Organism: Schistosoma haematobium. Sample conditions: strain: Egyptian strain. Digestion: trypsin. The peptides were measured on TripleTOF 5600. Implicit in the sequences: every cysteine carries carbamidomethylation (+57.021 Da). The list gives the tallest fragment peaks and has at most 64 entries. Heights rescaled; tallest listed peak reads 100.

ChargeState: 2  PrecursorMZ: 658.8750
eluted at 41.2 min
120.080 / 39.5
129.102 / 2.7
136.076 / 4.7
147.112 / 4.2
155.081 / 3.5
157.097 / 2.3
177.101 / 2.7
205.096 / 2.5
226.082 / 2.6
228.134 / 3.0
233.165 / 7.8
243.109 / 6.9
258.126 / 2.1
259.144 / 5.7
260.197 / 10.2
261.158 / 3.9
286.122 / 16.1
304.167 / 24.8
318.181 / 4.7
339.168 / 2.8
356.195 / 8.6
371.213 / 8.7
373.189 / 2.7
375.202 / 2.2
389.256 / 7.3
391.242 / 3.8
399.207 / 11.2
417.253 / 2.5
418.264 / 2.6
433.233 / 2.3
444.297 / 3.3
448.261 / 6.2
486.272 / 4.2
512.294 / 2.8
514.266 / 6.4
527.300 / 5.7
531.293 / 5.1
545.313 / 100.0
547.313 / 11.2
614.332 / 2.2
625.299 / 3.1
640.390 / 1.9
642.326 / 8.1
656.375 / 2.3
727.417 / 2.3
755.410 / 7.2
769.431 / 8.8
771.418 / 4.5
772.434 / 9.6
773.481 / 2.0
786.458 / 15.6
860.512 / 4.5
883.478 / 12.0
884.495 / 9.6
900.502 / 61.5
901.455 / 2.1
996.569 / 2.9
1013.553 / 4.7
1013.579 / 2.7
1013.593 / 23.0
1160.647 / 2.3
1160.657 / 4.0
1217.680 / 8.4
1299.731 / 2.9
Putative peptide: VGFLNQLPGMLK
Confidence: very high, 99%
Modifications: none
Elemental formula: C61H101N15O15S
Calculated mass: 1315.7322 Da
From protein: glutathione transferase (GSTM4_1, A0A922LED1)
Protein's organism: Schistosoma haematobium
Observed mass: 1315.735 Da
Residues the ladder does not order: Q6-L7
Labelled peaks:
- 545.313: y5+
- 900.502: y8+
- 120.080: imm F
- 304.167: b3+
- 286.122: PGM internal
- 786.458: y7+
- 883.478: y8-NH3+
- 399.207: LPGM internal
- 260.197: y2+
- 772.434: b7+
- 769.431: y7-NH3+
- 356.195: LNQ internal
- 1217.680: y11+
- 642.326: b6-NH3+
- 233.165: FL-CO internal
- 389.256: a4+
- 755.410: b7-NH3+
- 243.109: NQ internal
- 514.266: b5-NH3+
- 448.261: y4+
- 531.293: b5+
- 318.181: GFL internal
- 147.112: y1+
- 261.158: FL internal
- 391.242: y3+
- 155.081: PG internal
- 228.134: LN internal
- 996.569: y9-NH3+
- 129.102: a2+
- 1013.579: y9+
- 177.101: GF-CO internal
- 417.253: b4+
- 205.096: GF internal
- 157.097: b2+
- 1160.647: y10+
- 375.202: FLN internal